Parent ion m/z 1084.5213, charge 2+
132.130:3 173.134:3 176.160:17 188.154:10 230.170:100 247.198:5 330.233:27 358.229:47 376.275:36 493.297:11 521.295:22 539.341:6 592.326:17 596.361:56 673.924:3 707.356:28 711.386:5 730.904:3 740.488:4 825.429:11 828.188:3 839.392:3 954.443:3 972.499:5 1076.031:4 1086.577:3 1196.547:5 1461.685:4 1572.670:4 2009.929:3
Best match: [TMT6plex]-QYADC[Carbamidomethyl]SEIFNDGYK[TMT6plex]
ID confidence: high
PTMs: a TMT 6/10/11-plex tag on the N-terminus, carbamidomethylation on C5 and a TMT 6/10/11-plex tag on K14
Calculated monoisotopic mass: 2167.0298 Da
Mass error: -0.8 ppm
Intensity explained: 85%
Cleavages seen: 10 of 13
Organism: Homo sapiens
Fragment annotation:
* 230.170 = tag ion
* 330.233 = a1
* 358.229 = b1
* 376.275 = y1
* 493.297 = a2
* 521.295 = b2
* 539.341 = y2
* 592.326 = b3
* 596.361 = y3
* 707.356 = b4
* 711.386 = y4
* 825.429 = y5
* 972.499 = y6
* 1196.547 = b8
* 1461.685 = y10
* 1572.670 = b11

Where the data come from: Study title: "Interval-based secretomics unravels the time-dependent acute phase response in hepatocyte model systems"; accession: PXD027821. This sample is of Homo sapiens origin. The sample: material: secretome (cell culture supernatant). The protease here was trypsin. The experiment used Q Exactive as its mass spectrometer.